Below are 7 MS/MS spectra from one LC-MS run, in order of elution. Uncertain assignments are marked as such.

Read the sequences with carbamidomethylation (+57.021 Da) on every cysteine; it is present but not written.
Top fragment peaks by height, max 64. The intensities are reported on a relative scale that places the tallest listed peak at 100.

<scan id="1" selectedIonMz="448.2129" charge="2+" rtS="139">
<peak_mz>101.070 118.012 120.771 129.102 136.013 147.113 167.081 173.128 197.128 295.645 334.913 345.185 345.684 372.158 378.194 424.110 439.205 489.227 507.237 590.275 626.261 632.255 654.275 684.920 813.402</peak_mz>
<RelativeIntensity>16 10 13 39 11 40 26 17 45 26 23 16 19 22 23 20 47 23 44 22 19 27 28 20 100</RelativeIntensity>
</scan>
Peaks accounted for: no assignments
Leading candidate: unidentified

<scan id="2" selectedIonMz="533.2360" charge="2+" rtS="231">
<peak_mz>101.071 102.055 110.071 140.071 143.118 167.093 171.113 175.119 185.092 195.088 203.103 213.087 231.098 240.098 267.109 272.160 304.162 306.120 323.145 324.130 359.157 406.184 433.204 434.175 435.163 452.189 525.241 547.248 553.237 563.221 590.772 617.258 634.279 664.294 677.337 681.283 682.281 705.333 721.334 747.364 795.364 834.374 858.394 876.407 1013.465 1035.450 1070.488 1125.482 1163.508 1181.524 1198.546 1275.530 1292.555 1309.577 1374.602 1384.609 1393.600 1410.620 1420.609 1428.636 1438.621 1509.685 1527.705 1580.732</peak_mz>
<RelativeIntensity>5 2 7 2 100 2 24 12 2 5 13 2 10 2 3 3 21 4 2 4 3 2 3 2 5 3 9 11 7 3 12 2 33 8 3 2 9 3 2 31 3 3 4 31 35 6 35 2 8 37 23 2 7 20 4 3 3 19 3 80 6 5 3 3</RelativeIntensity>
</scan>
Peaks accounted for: no assignments
Leading candidate: no reliable match

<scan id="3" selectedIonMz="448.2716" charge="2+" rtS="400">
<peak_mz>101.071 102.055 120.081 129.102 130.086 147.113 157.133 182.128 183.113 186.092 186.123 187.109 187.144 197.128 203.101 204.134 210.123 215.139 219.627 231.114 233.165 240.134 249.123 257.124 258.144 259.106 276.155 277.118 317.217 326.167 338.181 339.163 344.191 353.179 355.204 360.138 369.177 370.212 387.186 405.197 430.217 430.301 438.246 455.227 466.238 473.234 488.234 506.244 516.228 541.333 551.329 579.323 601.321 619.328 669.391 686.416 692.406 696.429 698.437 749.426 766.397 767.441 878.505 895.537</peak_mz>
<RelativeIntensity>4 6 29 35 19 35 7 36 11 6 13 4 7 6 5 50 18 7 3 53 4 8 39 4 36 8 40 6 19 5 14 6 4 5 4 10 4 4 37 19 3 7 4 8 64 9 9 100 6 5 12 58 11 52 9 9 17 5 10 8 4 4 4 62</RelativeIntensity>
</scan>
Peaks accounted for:
* 147.113 = y1 +K
* 204.134 = y2 +G
* 317.217 = y3 +L
* 430.301 = y4 +L
* 466.238 = b4
* 579.323 = b5 +L
* 692.406 = b6 +L
* 749.426 = b7 +G
* 129.102 = y1-H2O
* 130.086 = y1-NH3
* 186.123 = y2-H2O
* 187.109 = y2-NH3
* 438.246 = a4
* 551.329 = a5
* 895.537 = prec
* 101.071 = Imm-Q
Leading candidate: [Gln->pyro-Glu]-QPRTLLGK (60%); else anything else (40%)
Apparently also in the isolation window: EFLTEEK [z=2] - y2 276.155, b2 277.118, y3 405.197, y4 506.244, y5 619.328, y6 766.397

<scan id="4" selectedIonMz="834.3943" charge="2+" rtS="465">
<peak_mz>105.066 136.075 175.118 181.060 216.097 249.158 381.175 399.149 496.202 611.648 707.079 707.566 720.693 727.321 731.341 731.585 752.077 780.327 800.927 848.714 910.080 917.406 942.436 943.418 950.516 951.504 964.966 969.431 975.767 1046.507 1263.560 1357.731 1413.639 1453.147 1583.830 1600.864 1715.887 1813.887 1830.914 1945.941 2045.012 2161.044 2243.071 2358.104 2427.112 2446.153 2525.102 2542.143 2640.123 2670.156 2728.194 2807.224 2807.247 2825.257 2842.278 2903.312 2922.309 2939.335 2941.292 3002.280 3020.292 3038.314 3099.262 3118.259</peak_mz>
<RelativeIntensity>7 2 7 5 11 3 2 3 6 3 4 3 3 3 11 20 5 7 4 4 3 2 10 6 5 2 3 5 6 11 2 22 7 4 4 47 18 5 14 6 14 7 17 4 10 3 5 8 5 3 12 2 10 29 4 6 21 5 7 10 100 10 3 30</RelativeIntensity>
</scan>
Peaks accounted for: no assignments
Leading candidate: unassigned

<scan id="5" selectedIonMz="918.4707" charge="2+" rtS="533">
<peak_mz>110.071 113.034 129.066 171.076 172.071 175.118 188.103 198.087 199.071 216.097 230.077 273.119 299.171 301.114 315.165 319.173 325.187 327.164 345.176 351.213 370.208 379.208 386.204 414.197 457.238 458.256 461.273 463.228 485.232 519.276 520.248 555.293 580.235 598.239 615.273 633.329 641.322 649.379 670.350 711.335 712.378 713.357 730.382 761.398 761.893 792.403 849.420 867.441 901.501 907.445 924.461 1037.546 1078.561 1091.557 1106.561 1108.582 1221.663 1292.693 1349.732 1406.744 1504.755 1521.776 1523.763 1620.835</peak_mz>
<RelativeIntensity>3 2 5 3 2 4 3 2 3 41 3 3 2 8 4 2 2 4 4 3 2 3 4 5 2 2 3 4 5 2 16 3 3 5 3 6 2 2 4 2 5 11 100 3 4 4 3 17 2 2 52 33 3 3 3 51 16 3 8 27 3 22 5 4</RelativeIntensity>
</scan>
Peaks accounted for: no assignments
Leading candidate: unidentified

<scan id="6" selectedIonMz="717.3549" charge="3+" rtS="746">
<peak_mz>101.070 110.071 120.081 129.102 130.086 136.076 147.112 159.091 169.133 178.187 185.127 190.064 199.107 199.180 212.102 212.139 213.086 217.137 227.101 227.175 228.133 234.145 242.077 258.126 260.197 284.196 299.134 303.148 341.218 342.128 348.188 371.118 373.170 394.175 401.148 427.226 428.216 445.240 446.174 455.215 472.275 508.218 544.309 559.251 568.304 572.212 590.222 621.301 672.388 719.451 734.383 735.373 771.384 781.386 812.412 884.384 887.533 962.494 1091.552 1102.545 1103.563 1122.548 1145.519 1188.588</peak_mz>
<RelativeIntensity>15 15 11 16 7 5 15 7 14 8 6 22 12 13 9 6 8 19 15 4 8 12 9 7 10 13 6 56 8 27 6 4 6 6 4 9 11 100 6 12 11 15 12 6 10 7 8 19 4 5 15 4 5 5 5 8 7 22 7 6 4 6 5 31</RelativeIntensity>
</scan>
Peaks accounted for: no assignments
Leading candidate: no confident match

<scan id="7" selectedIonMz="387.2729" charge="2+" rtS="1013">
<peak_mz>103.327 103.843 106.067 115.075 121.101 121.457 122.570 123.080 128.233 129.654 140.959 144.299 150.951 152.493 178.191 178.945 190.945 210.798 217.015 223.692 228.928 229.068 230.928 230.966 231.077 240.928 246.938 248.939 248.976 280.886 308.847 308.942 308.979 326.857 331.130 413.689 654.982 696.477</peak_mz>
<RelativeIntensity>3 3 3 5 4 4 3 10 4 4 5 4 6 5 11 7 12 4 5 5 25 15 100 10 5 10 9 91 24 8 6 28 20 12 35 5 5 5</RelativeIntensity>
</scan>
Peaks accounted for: no assignments
Leading candidate: not identified

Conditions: The enzyme used for digestion was trypsin. The measurements were made on Orbitrap Fusion Lumos.